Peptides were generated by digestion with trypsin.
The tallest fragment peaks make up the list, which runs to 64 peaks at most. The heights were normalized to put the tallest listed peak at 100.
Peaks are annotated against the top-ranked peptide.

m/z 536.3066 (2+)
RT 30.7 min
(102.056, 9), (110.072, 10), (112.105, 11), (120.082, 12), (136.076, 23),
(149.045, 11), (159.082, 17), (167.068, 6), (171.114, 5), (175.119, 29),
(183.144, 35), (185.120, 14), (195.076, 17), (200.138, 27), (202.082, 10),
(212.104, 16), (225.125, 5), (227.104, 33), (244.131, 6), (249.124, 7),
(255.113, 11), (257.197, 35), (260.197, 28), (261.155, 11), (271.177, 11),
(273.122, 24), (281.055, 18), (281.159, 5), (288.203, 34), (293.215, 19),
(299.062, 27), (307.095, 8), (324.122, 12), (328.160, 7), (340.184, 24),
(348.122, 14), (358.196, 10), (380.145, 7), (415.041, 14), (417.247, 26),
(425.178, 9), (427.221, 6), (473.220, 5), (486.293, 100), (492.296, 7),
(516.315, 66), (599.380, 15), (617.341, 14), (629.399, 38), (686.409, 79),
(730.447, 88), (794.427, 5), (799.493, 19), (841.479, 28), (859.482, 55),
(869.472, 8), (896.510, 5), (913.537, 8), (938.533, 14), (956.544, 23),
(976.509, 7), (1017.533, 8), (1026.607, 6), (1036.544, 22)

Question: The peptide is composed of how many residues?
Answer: Residue count: 10.

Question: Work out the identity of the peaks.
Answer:
- y2, 260.197
- y4, 486.293
- y5, 599.380
- y6, 686.409
- y7, 799.493
- y8, 913.537
- b3, 273.122
- y8-NH3, 896.510
- int(SIPE), 427.221
- E immonium, 102.056

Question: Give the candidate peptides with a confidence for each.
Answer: ASNISIPEIK (99%)

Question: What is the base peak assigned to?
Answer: mz=486.293; ion=y4; description=the last 4 residues (PEIK), charge 1+